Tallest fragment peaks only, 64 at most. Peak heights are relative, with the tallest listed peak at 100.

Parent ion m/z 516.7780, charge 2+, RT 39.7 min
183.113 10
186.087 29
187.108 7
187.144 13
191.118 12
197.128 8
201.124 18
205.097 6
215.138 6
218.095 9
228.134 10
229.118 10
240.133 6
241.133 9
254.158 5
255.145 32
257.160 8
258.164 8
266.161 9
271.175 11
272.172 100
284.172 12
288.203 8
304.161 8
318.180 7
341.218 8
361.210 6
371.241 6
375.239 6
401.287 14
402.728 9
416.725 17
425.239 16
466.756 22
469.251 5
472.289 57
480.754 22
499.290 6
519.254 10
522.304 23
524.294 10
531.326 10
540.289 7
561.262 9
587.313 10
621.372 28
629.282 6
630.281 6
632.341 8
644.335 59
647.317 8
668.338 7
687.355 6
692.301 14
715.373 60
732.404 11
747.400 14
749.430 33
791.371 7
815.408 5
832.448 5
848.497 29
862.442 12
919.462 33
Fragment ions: 272.17 (y2), 715.37 (y7), 644.34 (y6), 472.29 (y4), 919.46 (y9), 255.15 (y2-NH3), 862.44 (y8), 587.31 (y5), 561.26 (b6), 318.18 (b3), 371.24 (y3)
Likeliest peptide: LGFAGDTVPR
Confidence: 0.99
Competing matches: nothing close
Mods: none
Molecular formula: C46H73N13O14
Matched intensity: 39%
Bonds covered: 8 of 9
Species: Leishmania mexicana
Likely also present: GQVQVFTVR (2+), giving 186.09 (b2), 522.30 (y4), 621.37 (y5), 749.43 (y6), 848.50 (y7)

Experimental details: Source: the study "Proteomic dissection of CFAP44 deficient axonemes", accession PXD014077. Source species: Leishmania mexicana MHOM/GT/2001/U1103. Enzyme: trypsin. Spectra from Q Exactive, fragmentation method HCD.